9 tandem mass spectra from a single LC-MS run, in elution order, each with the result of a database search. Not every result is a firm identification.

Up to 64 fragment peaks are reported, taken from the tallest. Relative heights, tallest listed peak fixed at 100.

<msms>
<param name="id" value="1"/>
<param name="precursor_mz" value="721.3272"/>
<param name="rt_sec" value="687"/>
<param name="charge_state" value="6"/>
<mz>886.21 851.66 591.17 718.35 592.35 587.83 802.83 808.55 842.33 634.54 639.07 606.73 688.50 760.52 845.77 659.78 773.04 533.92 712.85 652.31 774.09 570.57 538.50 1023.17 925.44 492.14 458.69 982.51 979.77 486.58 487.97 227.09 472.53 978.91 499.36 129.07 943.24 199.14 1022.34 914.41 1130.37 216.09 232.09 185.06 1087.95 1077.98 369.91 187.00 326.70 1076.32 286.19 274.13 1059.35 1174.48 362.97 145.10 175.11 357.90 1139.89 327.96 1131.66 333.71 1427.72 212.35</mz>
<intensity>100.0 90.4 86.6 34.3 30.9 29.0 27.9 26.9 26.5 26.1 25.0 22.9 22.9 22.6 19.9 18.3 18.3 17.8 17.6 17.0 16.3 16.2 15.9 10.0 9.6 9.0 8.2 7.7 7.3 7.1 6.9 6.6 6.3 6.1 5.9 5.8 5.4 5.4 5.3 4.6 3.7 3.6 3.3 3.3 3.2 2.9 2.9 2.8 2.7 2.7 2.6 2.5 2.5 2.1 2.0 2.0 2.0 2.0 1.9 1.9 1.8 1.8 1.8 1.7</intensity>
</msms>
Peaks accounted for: nothing assigned
First choice: no confident match

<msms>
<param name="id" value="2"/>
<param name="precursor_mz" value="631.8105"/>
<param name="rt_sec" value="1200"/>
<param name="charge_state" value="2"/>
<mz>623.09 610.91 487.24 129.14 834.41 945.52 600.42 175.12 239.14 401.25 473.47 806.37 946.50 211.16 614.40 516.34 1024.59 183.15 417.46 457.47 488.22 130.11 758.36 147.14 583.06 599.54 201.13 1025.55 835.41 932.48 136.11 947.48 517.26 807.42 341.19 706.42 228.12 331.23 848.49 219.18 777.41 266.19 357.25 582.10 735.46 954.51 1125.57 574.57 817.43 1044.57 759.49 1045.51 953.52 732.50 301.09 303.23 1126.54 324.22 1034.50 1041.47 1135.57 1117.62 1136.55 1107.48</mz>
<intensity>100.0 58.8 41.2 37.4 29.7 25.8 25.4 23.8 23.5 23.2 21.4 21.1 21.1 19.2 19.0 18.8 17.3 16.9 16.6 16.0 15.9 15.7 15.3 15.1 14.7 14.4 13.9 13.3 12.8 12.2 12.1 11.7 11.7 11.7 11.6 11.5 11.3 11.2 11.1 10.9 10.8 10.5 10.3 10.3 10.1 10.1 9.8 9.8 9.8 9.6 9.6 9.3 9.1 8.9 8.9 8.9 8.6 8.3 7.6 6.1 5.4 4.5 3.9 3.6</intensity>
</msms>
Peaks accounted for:
  147.14 y1
  487.24 y4
  735.46 y6
  806.37 y7
  953.52 y8
  1024.59 y9
  1125.57 y10
  239.14 b2
  129.14 y1-18
  1107.48 y10-18
  758.36 b7-18
  211.16 a2
  623.09 parent-18^2+
  488.22 y4 M+1
  759.49 b7-18 M+1
  807.42 y7 M+1
  1025.55 y9 M+1
  1126.54 y10 M+1
First choice: HTAFATFPNEK - fairly high, 95%
Modified residues: none; Chemical formula: C58H83N15O17; Intensity explained: 37%; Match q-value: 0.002

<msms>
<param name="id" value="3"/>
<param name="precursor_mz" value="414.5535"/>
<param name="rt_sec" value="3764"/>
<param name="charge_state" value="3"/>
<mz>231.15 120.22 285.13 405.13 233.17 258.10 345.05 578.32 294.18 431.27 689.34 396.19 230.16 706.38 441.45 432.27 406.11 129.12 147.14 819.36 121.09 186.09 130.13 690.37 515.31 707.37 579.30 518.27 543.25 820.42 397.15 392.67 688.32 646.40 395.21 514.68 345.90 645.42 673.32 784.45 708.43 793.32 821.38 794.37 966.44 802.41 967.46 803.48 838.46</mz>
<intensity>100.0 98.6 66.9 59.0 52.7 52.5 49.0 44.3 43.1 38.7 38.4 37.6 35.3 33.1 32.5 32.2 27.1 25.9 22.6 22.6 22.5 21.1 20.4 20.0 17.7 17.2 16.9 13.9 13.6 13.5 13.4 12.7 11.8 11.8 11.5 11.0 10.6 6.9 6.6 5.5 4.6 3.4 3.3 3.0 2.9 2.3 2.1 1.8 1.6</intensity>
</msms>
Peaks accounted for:
  147.14 y1
  294.18 y2
  431.27 y3
  578.32 y4
  706.38 y5
  819.36 y6
  966.44 y7
  129.12 y1-18
  802.41 y6-17
  258.10 b2-18
  518.27 b4-18
  646.40 b5-18
  793.32 b6-18
  395.21 a3
  120.22 imm(F)
  579.30 y4 M+1
  707.37 y5 M+1
  820.42 y6 M+1
  967.46 y7 M+1
First choice: QFFLQFHFK - high, 99%
Modified residues: none; Chemical formula: C64H84N14O12; Intensity explained: 39%; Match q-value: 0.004

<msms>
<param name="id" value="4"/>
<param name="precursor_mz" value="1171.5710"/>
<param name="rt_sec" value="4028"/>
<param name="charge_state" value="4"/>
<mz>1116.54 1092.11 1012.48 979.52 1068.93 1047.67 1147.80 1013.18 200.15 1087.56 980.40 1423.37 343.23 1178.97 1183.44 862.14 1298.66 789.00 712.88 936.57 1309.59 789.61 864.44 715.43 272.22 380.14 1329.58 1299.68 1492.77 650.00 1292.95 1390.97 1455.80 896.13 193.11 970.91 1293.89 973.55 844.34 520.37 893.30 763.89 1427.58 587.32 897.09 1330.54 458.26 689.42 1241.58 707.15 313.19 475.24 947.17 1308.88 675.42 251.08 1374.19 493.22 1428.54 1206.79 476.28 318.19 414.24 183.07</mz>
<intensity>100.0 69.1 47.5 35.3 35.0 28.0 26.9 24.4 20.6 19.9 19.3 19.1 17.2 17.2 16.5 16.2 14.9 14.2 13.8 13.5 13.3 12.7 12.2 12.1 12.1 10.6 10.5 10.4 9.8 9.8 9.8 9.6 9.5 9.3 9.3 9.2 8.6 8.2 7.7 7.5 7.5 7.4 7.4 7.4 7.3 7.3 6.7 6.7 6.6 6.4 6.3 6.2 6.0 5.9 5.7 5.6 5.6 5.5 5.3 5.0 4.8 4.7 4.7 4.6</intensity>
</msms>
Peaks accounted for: nothing assigned
First choice: no reliable match

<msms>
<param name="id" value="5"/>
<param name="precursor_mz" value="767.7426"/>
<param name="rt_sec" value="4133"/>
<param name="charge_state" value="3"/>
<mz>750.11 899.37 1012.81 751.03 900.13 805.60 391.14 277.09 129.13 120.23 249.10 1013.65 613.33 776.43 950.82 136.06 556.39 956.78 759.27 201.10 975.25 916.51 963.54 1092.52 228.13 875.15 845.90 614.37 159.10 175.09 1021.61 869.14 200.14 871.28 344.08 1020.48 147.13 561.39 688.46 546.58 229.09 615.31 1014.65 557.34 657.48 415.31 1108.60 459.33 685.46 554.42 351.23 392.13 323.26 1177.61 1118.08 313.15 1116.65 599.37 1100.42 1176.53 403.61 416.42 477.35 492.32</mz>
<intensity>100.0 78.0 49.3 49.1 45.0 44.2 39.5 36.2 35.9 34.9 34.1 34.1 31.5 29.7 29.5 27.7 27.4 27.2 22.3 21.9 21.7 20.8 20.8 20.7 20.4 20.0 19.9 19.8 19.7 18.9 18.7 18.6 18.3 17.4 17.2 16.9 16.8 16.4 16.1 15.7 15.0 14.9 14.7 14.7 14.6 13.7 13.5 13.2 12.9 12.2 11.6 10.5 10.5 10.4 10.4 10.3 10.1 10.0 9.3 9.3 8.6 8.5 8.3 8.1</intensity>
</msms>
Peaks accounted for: nothing assigned
First choice: unknown

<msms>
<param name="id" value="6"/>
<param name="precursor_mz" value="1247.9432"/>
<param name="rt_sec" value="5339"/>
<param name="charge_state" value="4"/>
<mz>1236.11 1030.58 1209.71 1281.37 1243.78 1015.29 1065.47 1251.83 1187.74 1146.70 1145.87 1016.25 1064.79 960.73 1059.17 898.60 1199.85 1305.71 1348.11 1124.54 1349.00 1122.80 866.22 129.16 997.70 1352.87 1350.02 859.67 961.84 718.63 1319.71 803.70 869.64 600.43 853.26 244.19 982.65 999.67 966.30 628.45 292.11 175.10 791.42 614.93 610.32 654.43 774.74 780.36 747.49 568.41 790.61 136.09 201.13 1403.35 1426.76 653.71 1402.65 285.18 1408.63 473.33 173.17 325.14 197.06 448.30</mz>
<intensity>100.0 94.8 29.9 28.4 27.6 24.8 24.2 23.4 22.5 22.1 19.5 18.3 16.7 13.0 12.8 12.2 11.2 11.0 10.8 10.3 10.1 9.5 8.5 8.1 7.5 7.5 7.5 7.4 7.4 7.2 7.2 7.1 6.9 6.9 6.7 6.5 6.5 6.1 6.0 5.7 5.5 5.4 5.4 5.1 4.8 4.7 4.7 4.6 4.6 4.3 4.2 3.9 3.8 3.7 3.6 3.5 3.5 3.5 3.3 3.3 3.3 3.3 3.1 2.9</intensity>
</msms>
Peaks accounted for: nothing assigned
First choice: not identified

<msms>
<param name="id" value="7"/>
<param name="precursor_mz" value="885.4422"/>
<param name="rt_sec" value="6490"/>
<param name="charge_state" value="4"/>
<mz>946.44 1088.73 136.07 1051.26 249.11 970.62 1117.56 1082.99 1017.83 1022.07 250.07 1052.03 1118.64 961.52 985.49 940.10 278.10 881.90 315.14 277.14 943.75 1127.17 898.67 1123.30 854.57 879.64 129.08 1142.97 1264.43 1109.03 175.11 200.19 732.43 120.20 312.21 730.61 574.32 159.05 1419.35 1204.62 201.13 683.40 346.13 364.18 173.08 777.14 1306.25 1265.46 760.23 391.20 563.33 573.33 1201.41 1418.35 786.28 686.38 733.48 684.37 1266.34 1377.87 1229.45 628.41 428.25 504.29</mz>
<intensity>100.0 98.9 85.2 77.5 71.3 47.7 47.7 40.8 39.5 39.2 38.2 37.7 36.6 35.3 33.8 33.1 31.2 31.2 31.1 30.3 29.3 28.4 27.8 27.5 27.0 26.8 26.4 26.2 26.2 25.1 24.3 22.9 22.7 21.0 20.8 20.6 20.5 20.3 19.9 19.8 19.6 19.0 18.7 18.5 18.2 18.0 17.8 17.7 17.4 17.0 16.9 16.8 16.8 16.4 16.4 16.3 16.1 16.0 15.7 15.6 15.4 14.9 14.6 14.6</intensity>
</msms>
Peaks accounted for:
  175.11 y1
  312.21 y2
  683.40 y5
  970.62 y8
  1117.56 y9
  1264.43 y10
  1377.87 y11
  961.52 y16^2+
  1017.83 y17^2+
  1127.17 y19^2+
  1418.35 y25^2+
  277.14 b2
  364.18 b3
  346.13 b3-18
  573.33 b5-18
  574.32 b5-17
  686.38 b6-18
  249.11 a2
  563.33 a5
  120.20 imm(F)
  136.07 imm(Y)
  1118.64 y9 M+1
  1265.46 y10 M+1
First choice: YLSINIPQGGKDMSIQSTLDLFFSAEELEHR - fairly high, 90%
Modified residues: none; Chemical formula: C157H244N40O51S; Intensity explained: 37%; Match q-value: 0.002

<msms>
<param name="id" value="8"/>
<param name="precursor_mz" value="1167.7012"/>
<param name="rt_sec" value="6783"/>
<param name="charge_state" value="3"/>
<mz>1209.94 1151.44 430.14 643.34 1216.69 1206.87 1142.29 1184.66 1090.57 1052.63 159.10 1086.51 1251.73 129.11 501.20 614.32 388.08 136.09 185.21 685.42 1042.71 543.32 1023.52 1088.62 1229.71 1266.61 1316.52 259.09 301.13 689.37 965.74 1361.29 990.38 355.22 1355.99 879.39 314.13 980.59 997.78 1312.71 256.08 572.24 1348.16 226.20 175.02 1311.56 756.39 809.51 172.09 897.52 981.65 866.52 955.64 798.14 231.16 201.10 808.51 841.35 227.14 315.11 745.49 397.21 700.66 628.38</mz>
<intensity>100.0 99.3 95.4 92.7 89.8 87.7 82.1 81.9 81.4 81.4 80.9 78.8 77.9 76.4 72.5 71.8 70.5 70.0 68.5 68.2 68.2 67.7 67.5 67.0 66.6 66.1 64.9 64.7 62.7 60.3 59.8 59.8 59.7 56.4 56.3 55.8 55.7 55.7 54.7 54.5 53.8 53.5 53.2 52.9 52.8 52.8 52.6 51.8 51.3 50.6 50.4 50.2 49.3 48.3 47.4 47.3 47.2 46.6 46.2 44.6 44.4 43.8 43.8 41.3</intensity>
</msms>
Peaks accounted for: nothing assigned
First choice: no peptide assigned

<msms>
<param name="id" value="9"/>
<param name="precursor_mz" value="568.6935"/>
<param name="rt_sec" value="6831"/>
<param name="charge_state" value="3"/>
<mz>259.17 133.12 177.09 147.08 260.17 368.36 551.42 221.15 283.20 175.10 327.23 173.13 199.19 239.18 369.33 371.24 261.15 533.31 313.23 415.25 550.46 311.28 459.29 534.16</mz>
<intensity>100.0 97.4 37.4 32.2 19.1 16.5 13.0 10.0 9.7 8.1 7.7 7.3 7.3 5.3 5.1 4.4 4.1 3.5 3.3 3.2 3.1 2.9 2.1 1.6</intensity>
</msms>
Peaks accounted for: nothing assigned
First choice: unknown

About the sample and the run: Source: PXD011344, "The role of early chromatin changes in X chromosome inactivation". Sample from Mus musculus. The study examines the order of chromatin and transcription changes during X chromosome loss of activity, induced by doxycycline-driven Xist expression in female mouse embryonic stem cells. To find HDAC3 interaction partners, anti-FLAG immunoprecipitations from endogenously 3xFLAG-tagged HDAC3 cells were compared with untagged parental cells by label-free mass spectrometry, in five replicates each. Peptides were generated by digestion with trypsin. MS2 spectra: HCD, acquired on Orbitrap Fusion. Fragment tolerance: 0.5 m/z.